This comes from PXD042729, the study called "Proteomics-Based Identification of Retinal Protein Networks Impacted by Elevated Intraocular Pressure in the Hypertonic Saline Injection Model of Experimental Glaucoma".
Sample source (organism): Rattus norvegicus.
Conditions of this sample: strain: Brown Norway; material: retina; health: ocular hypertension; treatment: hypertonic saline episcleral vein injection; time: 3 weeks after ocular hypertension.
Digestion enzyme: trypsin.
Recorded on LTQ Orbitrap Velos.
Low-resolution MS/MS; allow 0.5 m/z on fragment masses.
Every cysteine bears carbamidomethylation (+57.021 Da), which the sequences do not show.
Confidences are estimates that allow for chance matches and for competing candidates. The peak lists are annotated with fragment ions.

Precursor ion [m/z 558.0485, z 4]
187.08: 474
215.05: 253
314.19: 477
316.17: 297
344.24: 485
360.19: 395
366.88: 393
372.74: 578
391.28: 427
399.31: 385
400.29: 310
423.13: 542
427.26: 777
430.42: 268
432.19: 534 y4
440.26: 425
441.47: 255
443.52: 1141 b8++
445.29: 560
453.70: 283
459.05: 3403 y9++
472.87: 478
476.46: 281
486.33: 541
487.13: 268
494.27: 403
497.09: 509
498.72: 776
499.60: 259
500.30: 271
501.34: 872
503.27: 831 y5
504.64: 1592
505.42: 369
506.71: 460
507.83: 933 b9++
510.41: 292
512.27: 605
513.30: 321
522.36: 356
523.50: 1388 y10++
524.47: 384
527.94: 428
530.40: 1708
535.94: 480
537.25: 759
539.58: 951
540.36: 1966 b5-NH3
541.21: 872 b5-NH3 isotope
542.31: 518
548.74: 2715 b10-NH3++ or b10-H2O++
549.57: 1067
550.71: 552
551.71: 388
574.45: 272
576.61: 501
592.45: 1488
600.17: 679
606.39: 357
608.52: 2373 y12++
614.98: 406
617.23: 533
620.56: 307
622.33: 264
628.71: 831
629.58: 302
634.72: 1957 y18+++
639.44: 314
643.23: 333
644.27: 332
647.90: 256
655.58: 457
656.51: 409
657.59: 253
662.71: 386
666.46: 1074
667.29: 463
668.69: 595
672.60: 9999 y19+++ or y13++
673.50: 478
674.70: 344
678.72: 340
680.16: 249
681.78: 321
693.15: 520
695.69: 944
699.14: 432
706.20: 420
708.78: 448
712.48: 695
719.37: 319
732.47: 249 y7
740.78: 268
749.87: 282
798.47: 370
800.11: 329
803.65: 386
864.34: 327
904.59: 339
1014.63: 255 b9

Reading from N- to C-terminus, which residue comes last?
Arginine, written R.

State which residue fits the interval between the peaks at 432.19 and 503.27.
It works out to 71.08, which fits alanine (A) (residue mass 71.04).

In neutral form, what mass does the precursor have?
2228.165 Da, from (m/z − 1.00728) × 4.

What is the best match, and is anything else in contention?
DVLQTEKAEVAEALTKAEAGR (prob. 99%)

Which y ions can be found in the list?
y4, y5, y7, y9, y10, y12 and y18.

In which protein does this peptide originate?
Ciliary rootlet coiled-coil, rootletin (Crocc, A0A8I5ZN13), residues 699 to 719.

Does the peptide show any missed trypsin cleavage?
Yes, 2: after K7 and K16.